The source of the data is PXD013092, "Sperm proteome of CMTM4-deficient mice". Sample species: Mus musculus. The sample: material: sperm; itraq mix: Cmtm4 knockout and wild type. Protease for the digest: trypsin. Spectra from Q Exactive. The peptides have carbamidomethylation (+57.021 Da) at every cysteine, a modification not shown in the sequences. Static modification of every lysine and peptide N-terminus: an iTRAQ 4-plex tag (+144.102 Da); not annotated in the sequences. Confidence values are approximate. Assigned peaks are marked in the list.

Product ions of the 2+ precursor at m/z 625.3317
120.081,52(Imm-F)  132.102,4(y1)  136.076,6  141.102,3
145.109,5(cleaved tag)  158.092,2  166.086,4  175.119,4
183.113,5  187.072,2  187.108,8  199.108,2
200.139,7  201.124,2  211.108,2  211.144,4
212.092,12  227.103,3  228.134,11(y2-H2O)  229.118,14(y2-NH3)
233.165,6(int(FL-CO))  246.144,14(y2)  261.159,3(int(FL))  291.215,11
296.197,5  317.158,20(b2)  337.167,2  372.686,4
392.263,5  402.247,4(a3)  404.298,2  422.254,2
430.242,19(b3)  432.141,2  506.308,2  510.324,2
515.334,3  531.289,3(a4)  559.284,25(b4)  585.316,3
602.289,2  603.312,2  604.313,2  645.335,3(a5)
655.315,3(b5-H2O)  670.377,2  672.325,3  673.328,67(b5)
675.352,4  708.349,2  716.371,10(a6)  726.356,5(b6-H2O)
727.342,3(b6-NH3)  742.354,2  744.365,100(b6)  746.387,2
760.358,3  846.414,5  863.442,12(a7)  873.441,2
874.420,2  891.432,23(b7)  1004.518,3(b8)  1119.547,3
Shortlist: {"GDLENAFLNL": "99%"}
PTMs: only the fixed ones
Calculated monoisotopic mass: 1248.6472 Da
Precursor error: +1.3 ppm
Bonds covered: 8 of 9
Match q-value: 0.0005
Precursor neutral mass: 1248.649 Da
Cleavage: one end was not made by the enzyme
Residues whose order the peaks leave open: G1-D2